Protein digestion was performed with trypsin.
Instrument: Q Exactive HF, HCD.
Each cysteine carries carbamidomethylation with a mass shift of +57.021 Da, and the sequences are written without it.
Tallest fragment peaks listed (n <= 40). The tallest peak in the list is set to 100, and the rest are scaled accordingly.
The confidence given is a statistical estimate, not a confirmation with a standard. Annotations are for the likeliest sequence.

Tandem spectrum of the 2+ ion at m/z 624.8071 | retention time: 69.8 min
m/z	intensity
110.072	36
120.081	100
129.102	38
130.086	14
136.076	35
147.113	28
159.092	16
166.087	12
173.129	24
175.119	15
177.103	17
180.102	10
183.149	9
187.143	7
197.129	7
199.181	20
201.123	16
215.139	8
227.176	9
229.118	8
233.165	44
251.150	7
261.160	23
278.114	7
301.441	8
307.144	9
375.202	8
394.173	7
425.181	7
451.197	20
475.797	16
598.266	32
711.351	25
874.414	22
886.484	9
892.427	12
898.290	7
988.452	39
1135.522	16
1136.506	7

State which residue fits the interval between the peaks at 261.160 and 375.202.
The step is 114.042; asparagine (N) has residue mass 114.043 and matches it.

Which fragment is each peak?
m/z 147.113: y1 +K
m/z 307.144: y2 +C
m/z 394.173: y3 +S
m/z 451.197: y4 +G
m/z 598.266: y5 +F
m/z 711.351: y6 +L
m/z 874.414: y7 +Y
m/z 988.452: y8 +N
m/z 1135.522: y9 +F
m/z 261.160: b2 +IF
m/z 375.202: b3 +N
m/z 129.102: y1-H2O
m/z 130.086: y1-NH3
m/z 233.165: a2
m/z 278.114: int(NY)
m/z 425.181: int(FNY)
m/z 120.081: immonium F
m/z 136.076: immonium Y

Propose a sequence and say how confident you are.
IFNYLFGSCK - 0.99

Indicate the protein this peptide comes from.
Platelet-activating factor acetylhydrolase (pla2g7, Q5RHM0), residues 119 to 128.

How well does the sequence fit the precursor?
The deviation from the calculated m/z of 624.8077 is -1.0 ppm.

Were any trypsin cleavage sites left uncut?
Zero.